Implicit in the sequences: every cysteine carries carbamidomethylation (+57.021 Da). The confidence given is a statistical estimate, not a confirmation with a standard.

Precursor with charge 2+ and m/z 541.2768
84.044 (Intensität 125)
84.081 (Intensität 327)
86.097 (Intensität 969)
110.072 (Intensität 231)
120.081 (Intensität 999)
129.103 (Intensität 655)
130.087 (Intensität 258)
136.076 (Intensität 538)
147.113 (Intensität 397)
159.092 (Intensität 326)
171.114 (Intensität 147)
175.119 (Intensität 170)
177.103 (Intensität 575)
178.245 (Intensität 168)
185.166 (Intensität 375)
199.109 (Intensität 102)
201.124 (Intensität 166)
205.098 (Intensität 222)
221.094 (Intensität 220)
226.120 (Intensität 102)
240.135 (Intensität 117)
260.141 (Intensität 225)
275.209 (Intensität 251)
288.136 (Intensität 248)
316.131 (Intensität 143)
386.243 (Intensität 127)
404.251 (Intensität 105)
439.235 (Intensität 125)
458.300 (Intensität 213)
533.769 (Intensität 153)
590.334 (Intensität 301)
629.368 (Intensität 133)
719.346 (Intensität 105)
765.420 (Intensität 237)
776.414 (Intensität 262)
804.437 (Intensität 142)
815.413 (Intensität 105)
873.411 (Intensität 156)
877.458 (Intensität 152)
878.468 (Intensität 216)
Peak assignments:
147.113 → y1
275.209 → y2
404.251 → y3
590.334 → y4
776.414 → y5
877.458 → y6
439.235 → y6++
205.098 → b2
129.103 → y1-H2O
130.087 → y1-NH3
386.243 → y3-H2O
288.136 → b3-H2O
177.103 → a2
316.131 → WE internal
84.044 → immonium E-H2O
84.081 → immonium K-NH3
120.081 → immonium F
159.092 → immonium W
Sequences that fit:
* GFTWWEKK, 99%
Error: -0.2 ppm
Matched intensity: 53%
Protein match: Fimbrillin family protein (PIOMA14_I_0379, A0A0S3UHL0)
Location: 517-524
Order taken from the database: G1-F2

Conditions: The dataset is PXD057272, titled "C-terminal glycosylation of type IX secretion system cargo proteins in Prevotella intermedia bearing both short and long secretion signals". Material from Prevotella intermedia ATCC 25611 = DSM 20706 was analysed. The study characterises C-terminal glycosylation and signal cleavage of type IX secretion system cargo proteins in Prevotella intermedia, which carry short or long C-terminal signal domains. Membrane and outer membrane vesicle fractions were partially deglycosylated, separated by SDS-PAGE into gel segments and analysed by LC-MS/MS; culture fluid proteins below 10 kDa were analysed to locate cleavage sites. Sample details: strain: ATCC 25611; medium: brain-heart infusion and tryptic soy broth with hemin, vitamin K and cysteine; time: 24 h growth. For digestion, trypsin was used. Instrument: Orbitrap Fusion Lumos.